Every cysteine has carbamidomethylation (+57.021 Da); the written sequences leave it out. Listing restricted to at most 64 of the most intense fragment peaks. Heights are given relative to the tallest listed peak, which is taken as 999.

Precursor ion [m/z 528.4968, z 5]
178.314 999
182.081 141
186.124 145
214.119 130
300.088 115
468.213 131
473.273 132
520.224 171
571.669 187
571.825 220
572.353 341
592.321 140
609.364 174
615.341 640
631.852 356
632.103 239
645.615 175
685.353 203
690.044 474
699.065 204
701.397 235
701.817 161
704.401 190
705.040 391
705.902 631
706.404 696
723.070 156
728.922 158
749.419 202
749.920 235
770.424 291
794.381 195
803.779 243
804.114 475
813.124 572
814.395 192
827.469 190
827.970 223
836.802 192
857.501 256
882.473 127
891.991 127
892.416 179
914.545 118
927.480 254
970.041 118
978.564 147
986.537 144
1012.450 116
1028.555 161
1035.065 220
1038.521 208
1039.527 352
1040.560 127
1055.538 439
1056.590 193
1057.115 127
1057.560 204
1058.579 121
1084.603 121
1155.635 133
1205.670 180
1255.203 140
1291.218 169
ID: NVEIDPEIQKVKSREREQIKSL
Certainty: 99%
Also possible: none
Modified residues: none
Calculated monoisotopic mass: 2637.4450 Da
Explained intensity: 59%
Bond coverage: 16 of 21
Species: Homo sapiens
Measured neutral mass: 2637.448 Da
Residues the ladder does not order: E3-I4, D5-P6, V11-K12, Q18-I19, S21-L22
Assigned peaks:
572.353	z5
701.397	z6
857.501	z7
986.537	z8
571.825	z9^2
615.341	z10^2
728.922	z12^2
571.669	z14^3
609.364	z15^3
723.070	z18^3
803.779	z20^3
836.802	z21^3
214.119	b2
1038.521	b9
473.273	c4
685.353	c6
814.395	c7
927.480	c8
1055.538	c9
592.321	c10^2
705.902	c12^2
749.419	c13^2
827.469	c14^2
891.991	c15^2
970.041	c16^2
690.044	c17^3
770.424	c19^3
813.124	c20^3
186.124	a2
706.404	c12^2 iso1
749.920	c13^2 iso1
804.114	z20^3 iso1
827.970	c14^2 iso1

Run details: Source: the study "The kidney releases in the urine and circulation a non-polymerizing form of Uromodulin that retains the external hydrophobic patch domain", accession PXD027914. The sample analysed here came from Homo sapiens. Conditions of this sample: method: Orbitrap Fusion Lumos, chymotrypsin digest, EThcD. Peptides were generated by digestion with chymotrypsin. Fragmentation mode: EThcD.